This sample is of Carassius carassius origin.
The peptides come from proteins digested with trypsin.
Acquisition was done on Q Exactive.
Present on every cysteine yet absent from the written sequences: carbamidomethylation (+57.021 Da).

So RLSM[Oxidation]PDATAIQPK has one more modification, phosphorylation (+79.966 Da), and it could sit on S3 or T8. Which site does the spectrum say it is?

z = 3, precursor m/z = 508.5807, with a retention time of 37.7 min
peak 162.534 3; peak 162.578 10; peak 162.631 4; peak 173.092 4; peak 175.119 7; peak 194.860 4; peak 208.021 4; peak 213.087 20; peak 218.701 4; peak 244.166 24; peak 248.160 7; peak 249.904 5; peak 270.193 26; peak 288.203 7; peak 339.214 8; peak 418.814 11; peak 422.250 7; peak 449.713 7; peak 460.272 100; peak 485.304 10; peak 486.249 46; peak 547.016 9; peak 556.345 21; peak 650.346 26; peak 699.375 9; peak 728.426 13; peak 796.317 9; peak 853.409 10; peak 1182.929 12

It is on S3, making the peptide RLS[Phospho]M[Oxidation]PDATAIQPK. The assignment to S3 agrees with y7 at 728.426 and b6 at 796.317, while the assignment to T8 does not.

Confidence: confident, 99%
Fragment ions:
m/z 244.166: y2
m/z 270.193: b2
m/z 339.214: b3-H3PO4
m/z 485.304: y4
m/z 486.249: b4-H3PO4
m/z 556.345: y5
m/z 728.426: y7
m/z 796.317: b6